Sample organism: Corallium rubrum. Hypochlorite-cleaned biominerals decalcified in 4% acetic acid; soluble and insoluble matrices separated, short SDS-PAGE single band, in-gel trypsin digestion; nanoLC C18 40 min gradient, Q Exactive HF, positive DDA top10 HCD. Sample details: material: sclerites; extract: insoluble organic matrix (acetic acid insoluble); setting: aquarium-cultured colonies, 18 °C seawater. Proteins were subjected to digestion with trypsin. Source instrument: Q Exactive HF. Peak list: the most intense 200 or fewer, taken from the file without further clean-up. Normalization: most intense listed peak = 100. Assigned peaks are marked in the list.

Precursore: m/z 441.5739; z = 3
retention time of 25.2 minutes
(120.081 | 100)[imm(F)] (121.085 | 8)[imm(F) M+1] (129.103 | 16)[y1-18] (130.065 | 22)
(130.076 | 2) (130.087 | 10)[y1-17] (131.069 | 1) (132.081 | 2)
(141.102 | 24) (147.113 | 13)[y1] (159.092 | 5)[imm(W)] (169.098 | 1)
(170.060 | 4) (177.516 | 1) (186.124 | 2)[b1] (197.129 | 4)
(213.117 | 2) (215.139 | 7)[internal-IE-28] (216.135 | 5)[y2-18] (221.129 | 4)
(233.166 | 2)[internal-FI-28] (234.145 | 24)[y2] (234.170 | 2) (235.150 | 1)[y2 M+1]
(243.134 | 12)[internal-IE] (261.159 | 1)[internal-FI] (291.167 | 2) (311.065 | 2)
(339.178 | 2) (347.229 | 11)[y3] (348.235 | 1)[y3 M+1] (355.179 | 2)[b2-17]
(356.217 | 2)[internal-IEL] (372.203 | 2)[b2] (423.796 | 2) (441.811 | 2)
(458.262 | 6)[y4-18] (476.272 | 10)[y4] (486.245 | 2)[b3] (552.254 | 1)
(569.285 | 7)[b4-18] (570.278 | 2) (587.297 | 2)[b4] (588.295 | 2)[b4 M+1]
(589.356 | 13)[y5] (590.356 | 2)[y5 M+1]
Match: [Carbamidomethyl]-KWNTFIELSK (prob. 90%)
Mods: carbamidomethylation on the N-terminus
Chemical formula: C62H95N15O17
Cleavages seen: 9 of 9
Source protein: Scleritin (I1VRM5)
Location: 57-66
Stretches of unproven order: none